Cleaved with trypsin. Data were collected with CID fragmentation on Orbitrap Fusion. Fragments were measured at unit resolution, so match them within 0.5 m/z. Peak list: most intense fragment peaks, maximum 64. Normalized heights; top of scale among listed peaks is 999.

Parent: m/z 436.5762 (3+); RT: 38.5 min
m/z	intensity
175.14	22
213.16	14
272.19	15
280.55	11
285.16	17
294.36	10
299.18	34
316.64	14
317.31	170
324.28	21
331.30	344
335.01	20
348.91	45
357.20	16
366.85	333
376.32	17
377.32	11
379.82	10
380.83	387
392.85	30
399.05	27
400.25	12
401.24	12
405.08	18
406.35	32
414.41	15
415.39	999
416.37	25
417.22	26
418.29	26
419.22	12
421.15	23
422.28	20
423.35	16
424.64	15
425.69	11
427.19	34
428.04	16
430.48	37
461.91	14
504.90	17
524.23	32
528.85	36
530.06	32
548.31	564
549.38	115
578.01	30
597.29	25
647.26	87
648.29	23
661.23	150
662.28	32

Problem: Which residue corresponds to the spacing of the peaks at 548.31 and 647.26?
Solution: It works out to 98.95, which fits valine (V) (residue mass 99.07).

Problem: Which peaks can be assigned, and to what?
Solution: y1 175.14, y4 548.31, y5 647.26, y5 2+ 324.28, y6 2+ 392.85, b2 524.23, b3 661.23, b3 2+ 331.30, b4 2+ 380.83, y3-H2O 417.22, y4 iso1 549.38, y5 iso1 648.29, b3 iso1 662.28

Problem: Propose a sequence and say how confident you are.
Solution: [+229.1629]-FM[+15.9949]HVLYPR [99%]

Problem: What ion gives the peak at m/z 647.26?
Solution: Peak m/z 647.26 -> y5: the last 5 residues (VLYPR), charge 1+.